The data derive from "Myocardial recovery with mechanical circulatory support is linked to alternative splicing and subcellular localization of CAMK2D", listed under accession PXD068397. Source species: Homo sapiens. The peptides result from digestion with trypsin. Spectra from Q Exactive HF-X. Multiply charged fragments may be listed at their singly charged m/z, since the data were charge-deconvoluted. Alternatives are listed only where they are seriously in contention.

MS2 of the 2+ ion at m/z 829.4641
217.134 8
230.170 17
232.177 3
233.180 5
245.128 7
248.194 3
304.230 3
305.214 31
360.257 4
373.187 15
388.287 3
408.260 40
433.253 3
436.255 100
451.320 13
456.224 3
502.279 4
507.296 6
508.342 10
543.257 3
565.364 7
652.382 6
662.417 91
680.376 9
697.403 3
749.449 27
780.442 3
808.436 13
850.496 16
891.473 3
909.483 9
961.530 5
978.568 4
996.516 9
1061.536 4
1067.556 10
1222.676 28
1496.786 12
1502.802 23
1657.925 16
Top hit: [TMTpro]-MPFQTSPGGK[TMTpro]
Confidence in the match: 0.99
Modified residues: a TMTpro tag on the N-terminus and a TMTpro tag on K10 | Chemical formula: C62[13C]14H122N14[15N]4O20S | Theoretical neutral mass: 1656.9155 Da | Explained intensity: 80% | Backbone bonds with an ion: 8 of 9 | Organism: Homo sapiens | Order taken from the database: P2-F3
Fragment assignments:
217.134 8 internal PF-CO
230.170 17 none
232.177 3 none
233.180 5 none
245.128 7 internal PF
248.194 3 none
304.230 3 none
305.214 31 cleaved tag
360.257 4 none
373.187 15 internal PFQ
388.287 3 none
408.260 40 a1
433.253 3 none
436.255 100 b1
451.320 13 y1
456.224 3 none
502.279 4 none
507.296 6 none
508.342 10 y2
543.257 3 none
565.364 7 y3
652.382 6 a3
662.417 91 y4
680.376 9 b3
697.403 3 none
749.449 27 y5
780.442 3 a4
808.436 13 b4
850.496 16 y6
891.473 3 b5-H2O
909.483 9 b5
961.530 5 y7-NH3
978.568 4 none
996.516 9 b6
1061.536 4 none
1067.556 10 none
1222.676 28 y9
1496.786 12 none
1502.802 23 none
1657.925 16 parent